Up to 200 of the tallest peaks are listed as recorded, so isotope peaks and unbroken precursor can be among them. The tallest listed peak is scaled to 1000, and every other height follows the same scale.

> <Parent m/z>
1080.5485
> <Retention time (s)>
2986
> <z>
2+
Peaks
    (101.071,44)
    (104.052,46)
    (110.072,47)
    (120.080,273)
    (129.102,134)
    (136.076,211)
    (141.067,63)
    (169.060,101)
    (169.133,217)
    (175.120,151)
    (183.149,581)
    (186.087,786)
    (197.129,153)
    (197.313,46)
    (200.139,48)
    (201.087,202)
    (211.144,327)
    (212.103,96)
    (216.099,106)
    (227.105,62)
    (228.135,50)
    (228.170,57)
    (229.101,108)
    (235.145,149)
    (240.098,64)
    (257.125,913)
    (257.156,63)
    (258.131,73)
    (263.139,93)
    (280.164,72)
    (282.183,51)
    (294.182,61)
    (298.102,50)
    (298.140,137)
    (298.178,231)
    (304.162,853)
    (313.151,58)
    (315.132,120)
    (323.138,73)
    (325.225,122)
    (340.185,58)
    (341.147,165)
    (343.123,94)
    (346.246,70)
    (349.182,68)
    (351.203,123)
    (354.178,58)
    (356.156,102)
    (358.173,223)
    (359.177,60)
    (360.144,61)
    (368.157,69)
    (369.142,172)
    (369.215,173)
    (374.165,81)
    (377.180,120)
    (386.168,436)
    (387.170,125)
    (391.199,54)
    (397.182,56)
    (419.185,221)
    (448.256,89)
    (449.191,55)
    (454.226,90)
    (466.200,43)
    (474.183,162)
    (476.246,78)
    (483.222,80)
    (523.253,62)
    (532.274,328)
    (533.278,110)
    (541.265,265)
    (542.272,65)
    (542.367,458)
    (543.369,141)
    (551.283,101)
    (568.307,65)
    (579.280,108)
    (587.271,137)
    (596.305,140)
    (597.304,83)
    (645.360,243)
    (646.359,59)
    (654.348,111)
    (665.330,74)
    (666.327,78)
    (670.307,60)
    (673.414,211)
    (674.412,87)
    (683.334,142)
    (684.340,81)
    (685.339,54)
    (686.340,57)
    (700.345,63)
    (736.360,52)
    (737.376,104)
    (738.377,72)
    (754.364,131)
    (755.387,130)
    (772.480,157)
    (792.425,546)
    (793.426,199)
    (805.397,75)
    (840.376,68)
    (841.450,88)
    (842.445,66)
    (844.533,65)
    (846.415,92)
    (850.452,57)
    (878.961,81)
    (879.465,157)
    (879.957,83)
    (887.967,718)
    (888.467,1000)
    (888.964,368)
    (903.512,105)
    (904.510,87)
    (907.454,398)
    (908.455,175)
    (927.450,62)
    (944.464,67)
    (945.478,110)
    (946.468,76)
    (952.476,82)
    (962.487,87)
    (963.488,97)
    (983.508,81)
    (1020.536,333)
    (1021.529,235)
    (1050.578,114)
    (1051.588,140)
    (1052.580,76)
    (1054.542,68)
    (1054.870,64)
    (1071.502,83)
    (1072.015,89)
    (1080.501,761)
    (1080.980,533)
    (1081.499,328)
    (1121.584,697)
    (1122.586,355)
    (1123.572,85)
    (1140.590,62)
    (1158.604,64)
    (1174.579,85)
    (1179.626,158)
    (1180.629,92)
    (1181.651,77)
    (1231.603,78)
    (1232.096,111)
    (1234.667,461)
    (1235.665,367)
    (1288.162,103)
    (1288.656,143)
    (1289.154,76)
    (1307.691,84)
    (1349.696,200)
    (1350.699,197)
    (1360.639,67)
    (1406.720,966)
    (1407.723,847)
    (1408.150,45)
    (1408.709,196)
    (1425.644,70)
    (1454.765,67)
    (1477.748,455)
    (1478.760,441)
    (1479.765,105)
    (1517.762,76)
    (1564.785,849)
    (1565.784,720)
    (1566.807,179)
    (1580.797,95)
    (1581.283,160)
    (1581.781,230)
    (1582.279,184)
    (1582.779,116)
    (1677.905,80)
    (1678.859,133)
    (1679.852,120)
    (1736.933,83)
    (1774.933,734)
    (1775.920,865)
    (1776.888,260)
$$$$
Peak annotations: y16²⁺+i (888.467) | y12 (1406.720) | b3 (257.125) | y2 (304.162) | y14 (1564.785) | y12+i (1407.723) | b2 (186.087) | y16 (1774.933) | y14+i (1565.784) | y16²⁺ (887.967) | y9 (1121.584) | internal PI-CO (183.149) | y6 (792.425) | y10 (1234.667) | y13 (1477.748) | y13+i (1478.760) | b4 (386.168) | y7 (907.454) | y16²⁺+2i (888.964) | y10+i (1235.665) | y9+i (1122.586) | y8 (1020.536) | y4 (532.274) | internal PI (211.144) | immonium F (120.080) | internal PISAGD (541.265) | y5 (645.360) | internal PIS (298.178) | a4 (358.173) | y3 (419.185) | internal AE (201.087) | y11 (1349.696) | y6+i (793.426) | y11+i (1350.699) | y7+i (908.455) | internal PISA (369.215) | b4-NH3 (369.142) | y16-H2O²⁺+i (879.465) | y1 (175.120) | b7 (683.334) | b6 (596.305) | internal AEP (298.140) | b4+i (387.170) | internal NAE (315.132) | y4+i (533.278) | b6-NH3 (579.280) | internal SAG (216.099) | y13+2i (1479.765) | b2-NH3 (169.060) | b6+i (597.304) | y17²⁺ (952.476) | b7+i (684.340) | y16-H2O²⁺ (878.961) | b5 (483.222) | b7-H2O (665.330) | b3+i (258.131) | internal PIS-H2O (280.164) | b4-H2O (368.157) | a6 (568.307) | internal PISAGD+i (542.272) | b3-NH3 (240.098) | internal EP (227.105) | a4+i (359.177) | y5+i (646.359) | internal EPI (340.185) | b7+2i (685.339) | b8-H2O (736.360) | b5-NH3 (466.200)
Best candidate: ANAEPISAGDLTLDFILDER
Probability: 0.99
Formula: C94H150N24O34
Precursor error: +3.6 ppm
Backbone bonds with an ion: 18 of 19
Species: Cellulophaga lytica
Observed mass: 2159.082 Da
Order not shown by the fragments: A1-N2

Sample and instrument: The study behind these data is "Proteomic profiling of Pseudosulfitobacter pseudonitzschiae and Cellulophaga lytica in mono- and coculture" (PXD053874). Species in the dataset: Cellulophaga lytica and Pseudosulfitobacter pseudonitzschiae. Protein cleavage by trypsin. Note that the data were acquired on Orbitrap Exploris 480 with HCD fragmentation.